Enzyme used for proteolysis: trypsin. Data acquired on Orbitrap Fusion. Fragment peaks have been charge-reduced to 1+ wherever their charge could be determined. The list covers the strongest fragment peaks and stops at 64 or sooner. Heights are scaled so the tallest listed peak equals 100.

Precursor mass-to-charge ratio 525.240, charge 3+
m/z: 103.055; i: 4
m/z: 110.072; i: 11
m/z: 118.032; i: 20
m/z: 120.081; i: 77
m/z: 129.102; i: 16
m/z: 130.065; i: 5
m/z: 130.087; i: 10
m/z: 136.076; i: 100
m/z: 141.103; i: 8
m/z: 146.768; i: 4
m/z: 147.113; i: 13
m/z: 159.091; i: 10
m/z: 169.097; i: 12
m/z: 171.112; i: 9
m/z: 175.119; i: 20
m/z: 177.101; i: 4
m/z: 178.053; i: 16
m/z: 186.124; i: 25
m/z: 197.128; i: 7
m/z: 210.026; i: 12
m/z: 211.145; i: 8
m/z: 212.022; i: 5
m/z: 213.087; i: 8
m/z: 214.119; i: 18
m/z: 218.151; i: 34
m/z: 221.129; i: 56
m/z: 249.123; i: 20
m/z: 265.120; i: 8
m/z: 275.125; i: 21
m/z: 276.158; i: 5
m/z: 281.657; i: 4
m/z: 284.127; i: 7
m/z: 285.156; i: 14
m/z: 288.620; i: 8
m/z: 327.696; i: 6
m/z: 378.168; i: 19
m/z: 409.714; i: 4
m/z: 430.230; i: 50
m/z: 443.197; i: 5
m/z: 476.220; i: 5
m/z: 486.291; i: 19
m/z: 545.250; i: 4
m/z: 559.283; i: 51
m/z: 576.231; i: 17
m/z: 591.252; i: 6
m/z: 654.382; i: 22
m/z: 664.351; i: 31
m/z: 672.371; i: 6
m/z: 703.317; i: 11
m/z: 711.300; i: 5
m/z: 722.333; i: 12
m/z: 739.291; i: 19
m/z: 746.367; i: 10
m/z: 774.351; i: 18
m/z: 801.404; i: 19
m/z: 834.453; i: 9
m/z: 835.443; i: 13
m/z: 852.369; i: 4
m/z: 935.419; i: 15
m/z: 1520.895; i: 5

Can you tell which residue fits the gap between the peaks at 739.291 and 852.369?
The separation is 113.078, consistent with leucine or isoleucine (L/I) at residue mass 113.084.

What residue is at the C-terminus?
Lysine, i.e. K.

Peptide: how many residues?
Its length is 12 residues.

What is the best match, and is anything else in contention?
HHWDYLYEPDAK [confident]

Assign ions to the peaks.
147.113 -> y1, 218.151 -> y2, 430.230 -> y4, 559.283 -> y5, 722.333 -> y6, 275.125 -> b2, 576.231 -> b4, 288.620 -> b4^2+, 739.291 -> b5, 852.369 -> b6, 129.102 -> y1-H2O, 130.087 -> y1-NH3, 443.197 -> b3-H2O, 711.300 -> a5, 110.072 -> immonium H, 136.076 -> immonium Y, 159.091 -> immonium W